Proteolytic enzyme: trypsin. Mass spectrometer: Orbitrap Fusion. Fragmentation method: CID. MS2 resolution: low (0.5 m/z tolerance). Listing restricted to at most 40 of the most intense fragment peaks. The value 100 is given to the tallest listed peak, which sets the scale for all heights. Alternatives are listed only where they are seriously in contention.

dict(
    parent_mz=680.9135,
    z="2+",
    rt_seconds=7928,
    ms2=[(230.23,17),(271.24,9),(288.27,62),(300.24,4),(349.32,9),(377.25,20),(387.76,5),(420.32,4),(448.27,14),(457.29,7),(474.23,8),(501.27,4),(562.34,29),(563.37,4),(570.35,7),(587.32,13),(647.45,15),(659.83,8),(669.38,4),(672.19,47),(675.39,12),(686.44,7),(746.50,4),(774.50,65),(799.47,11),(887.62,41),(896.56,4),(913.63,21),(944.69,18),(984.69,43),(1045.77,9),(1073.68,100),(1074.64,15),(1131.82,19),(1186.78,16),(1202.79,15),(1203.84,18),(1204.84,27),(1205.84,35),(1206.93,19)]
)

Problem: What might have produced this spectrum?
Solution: (tmt)-FANLVLGELR
Est. probability: 99%

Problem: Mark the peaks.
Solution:
ion	m/z
y2	288.27
y4	474.23
y5	587.32
y6	686.44
y7	799.47
y8	913.63
y9	984.69
b1	377.25
b2	448.27
b3	562.34
b4	675.39
b5	774.50
b6	887.62
b7	944.69
b8	1073.68
b9	1186.78
y2-NH3	271.24
y5-NH3	570.35
y6-NH3	669.38
y8-NH3	896.56
a1	349.32
a2	420.32
a4	647.45
a5	746.50
parent-H2O 2+	672.19
b3 isotope	563.37
b8 isotope	1074.64